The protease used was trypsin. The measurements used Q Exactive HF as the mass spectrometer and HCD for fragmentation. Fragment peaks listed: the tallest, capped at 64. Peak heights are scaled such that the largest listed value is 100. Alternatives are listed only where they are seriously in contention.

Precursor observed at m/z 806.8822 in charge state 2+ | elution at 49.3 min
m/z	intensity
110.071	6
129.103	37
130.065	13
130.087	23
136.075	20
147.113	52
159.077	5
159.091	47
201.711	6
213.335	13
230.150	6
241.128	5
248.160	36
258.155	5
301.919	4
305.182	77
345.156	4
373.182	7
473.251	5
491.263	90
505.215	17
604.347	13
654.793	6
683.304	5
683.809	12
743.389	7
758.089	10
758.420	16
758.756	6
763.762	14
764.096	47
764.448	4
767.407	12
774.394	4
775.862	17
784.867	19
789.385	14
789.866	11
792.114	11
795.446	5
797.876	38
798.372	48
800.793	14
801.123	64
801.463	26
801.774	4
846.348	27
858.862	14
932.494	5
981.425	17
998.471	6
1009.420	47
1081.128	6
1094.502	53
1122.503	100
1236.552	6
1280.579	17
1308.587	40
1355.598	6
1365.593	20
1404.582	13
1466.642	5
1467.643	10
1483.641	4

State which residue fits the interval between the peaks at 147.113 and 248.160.
The spacing comes out at 101.047. That corresponds to threonine (T), residue mass 101.048.

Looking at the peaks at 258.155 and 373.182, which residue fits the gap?
The residue matching the gap of 115.027 is aspartate (D), residue mass 115.027.

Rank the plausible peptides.
1. TRDNQCQYIWGTK (0.99)

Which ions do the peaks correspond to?
129.103 is y(1)-H2O, 130.087 is y(1)-NH3, 136.075 is immonium Y, 147.113 is y(1), 159.077 is internal GT, 159.091 is immonium W, 230.150 is y(2)-H2O, 241.128 is b(2)-NH3, 248.160 is y(2), 258.155 is b(2), 305.182 is y(3), 345.156 is internal WGT, 373.182 is b(3), 473.251 is y(4)-H2O, 491.263 is y(4), 505.215 is b(8)++, 604.347 is y(5), 654.793 is b(10)++, 683.304 is b(11)++, 767.407 is y(6), 797.876 is prec-H2O++, 798.372 is prec-NH3++, 846.348 is b(7), 981.425 is a(8), 998.471 is y(8), 1009.420 is b(8), 1094.502 is a(9), 1122.503 is b(9), 1280.579 is a(10), 1308.587 is b(10), 1355.598 is y(11), 1365.593 is b(11), 1466.642 is b(12)

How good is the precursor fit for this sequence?
The deviation from the calculated m/z of 806.8805 is +2.2 ppm.